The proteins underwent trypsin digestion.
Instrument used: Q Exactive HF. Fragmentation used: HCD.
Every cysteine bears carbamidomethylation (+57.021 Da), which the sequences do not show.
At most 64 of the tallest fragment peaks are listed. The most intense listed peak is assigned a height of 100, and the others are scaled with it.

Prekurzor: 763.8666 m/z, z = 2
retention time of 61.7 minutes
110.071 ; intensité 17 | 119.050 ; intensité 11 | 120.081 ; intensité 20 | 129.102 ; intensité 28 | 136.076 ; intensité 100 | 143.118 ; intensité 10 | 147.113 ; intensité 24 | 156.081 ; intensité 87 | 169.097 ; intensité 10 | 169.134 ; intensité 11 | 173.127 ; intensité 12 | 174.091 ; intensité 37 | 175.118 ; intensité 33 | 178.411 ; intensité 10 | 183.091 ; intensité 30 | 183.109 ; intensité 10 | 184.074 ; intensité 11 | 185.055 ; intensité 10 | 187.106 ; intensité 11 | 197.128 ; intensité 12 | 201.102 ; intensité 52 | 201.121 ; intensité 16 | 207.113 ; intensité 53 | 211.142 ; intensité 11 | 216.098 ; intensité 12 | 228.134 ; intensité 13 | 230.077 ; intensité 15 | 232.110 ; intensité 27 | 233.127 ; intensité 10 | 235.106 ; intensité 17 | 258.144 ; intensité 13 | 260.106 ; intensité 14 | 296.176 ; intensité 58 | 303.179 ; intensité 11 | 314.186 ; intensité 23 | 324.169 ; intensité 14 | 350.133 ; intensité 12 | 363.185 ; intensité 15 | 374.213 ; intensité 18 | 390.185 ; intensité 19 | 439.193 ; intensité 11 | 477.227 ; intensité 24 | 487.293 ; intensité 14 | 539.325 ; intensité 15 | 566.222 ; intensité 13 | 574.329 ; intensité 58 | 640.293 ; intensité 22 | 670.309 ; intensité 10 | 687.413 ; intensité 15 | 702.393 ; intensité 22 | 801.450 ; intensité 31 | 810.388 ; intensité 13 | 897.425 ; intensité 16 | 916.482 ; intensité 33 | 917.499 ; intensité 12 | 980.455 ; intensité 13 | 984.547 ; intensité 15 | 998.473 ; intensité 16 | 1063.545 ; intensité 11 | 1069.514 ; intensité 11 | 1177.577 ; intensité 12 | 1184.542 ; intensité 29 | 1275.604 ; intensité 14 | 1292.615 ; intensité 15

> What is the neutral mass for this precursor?
It is 1525.719 Da, since (m/z − 1.00728) × 2 gives that value.

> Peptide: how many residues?
13 residues long.

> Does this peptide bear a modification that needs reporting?
Modifications to report: none.

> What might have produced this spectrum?
AYDNFDNISLAQR - high

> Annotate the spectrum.
immonium Y = 136.076 | y5 = 574.329 | a2 = 207.113 | y8 = 916.482 | y1 = 175.118 | y7 = 801.450 | immonium F = 120.081 | y3 = 374.213 | b2 = 235.106 | y11 = 1292.615 | y6 = 687.413 | y11-NH3 = 1275.604 | y4 = 487.293 | y10 = 1177.577 | b3 = 350.133 | y2 = 303.179 | y9 = 1063.545

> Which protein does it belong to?
Clathrin heavy chain 1 (CLTC, Q00610), residues 1486 to 1498.

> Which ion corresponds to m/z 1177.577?
The peak at m/z 1177.577 is assigned to y10, which represents the last 10 residues (NFDNISLAQR), charge 1+.